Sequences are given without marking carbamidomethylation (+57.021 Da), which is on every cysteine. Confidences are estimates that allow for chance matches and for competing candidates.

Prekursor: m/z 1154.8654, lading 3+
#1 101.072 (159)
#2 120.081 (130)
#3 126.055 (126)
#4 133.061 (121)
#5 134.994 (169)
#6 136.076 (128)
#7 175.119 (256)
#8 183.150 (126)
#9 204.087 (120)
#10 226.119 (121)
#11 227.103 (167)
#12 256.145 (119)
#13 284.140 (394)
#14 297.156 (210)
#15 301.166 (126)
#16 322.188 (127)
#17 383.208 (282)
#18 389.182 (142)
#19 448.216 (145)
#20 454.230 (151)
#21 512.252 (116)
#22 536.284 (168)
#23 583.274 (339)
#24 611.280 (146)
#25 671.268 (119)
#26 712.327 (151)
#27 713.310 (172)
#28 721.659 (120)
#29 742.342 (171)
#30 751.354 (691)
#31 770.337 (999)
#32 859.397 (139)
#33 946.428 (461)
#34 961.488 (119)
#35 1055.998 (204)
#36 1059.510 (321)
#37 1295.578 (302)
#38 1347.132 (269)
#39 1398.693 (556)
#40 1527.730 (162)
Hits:
1. EEEPWVPDIQEPQETQEPEILSFTYTGDR | 0.90
Modified residues: none | Chemical formula: C153H224N36O56 | Calculated mass: 3461.5787 Da | Matched intensity: 71% | From protein: Zinc finger protein 202 (ZNF202, O95125) | Measured neutral mass: 3461.574 Da | Order not fixed by the main ion series: E1-W5, P7-E11, P12-Q16, P18-I20, T26-D28
Labelled peaks:
#1 101.072 (159) (imm(Q))
#2 120.081 (130) (imm(F))
#3 126.055 (126) (?)
#4 133.061 (121) (?)
#5 134.994 (169) (?)
#6 136.076 (128) (imm(Y))
#7 175.119 (256) (y1)
#8 183.150 (126) (?)
#9 204.087 (120) (?)
#10 226.119 (121) (internal PQ)
#11 227.103 (167) (internal EP)
#12 256.145 (119) (internal PW-CO)
#13 284.140 (394) (internal PW)
#14 297.156 (210) (?)
#15 301.166 (126) (?)
#16 322.188 (127) (?)
#17 383.208 (282) (internal PWV)
#18 389.182 (142) (?)
#19 448.216 (145) (y4)
#20 454.230 (151) (internal PDIQ)
#21 512.252 (116) (internal EPWV)
#22 536.284 (168) (?)
#23 583.274 (339) (internal PDIQE)
#24 611.280 (146) (y5)
#25 671.268 (119) (b5)
#26 712.327 (151) (y6)
#27 713.310 (172) (internal PQETQE)
#28 721.659 (120) (?)
#29 742.342 (171) (a6)
#30 751.354 (691) (?)
#31 770.337 (999) (b6)
#32 859.397 (139) (y7)
#33 946.428 (461) (y8)
#34 961.488 (119) (?)
#35 1055.998 (204) (y18^2)
#36 1059.510 (321) (y9)
#37 1295.578 (302) (?)
#38 1347.132 (269) (y23^2)
#39 1398.693 (556) (y12)
#40 1527.730 (162) (y13)

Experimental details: The sample was prepared from Homo sapiens. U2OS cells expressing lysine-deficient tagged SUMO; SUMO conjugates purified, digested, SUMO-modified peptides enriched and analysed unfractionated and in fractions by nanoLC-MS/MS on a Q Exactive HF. The sample: strain: U2OS; material: cells; method: Q Exactive HF. Enzymatic digestion was performed using trypsin. Spectra were acquired by HCD fragmentation.